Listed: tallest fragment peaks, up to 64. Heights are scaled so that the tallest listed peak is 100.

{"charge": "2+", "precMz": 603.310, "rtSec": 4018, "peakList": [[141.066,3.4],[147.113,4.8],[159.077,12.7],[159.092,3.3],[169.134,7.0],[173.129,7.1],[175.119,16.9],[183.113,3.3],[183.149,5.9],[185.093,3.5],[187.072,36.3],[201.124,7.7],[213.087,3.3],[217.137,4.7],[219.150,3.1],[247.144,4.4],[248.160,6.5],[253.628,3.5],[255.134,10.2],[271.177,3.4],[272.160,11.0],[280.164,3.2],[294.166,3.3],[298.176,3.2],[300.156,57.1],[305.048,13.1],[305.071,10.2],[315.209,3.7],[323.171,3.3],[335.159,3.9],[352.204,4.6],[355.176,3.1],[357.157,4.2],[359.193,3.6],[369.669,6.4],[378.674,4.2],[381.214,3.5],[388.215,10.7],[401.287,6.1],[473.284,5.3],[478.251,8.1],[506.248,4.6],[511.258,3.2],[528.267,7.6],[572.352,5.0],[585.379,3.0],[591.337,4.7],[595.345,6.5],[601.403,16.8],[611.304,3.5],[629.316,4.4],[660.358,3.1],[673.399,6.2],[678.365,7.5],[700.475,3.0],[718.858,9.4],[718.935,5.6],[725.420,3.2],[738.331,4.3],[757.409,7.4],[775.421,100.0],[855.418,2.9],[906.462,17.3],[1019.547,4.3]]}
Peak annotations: [(147.113, "y1"), (248.160, "y2"), (478.251, "y4"), (591.337, "y5"), (678.365, "y6"), (775.421, "y7"), (388.215, "y7++"), (906.462, "y8"), (1019.547, "y9"), (187.072, "b2"), (300.156, "b3"), (359.193, "y3-H2O"), (660.358, "y6-H2O"), (757.409, "y7-H2O"), (159.077, "a2"), (272.160, "a3"), (173.129, "internal SL-CO"), (183.113, "internal SL-H2O"), (185.093, "internal PS"), (201.124, "internal SL"), (280.164, "internal PSL-H2O"), (298.176, "internal PSL"), (528.267, "internal PSLTE"), (629.316, "internal PSLTET")]
What it could be:
1. DALMPSLTETK | 99%
Formula: C51H88N12O19S; Calculated monoisotopic mass: 1204.6009 Da; Bond coverage: 8 of 10; Source protein: Amyloid-beta precursor protein (App, P12023); Position in protein: 591-601; Organism: Mus musculus; Neutral mass: 1204.605 Da; Termini: one end was not made by the enzyme

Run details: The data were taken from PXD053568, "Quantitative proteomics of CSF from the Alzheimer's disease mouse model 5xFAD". The sample derives from Mus musculus. Recorded for this sample: material: cerebrospinal fluid. The enzyme used for digestion was trypsin. Fragment spectra were generated by HCD and measured on Q Exactive HF.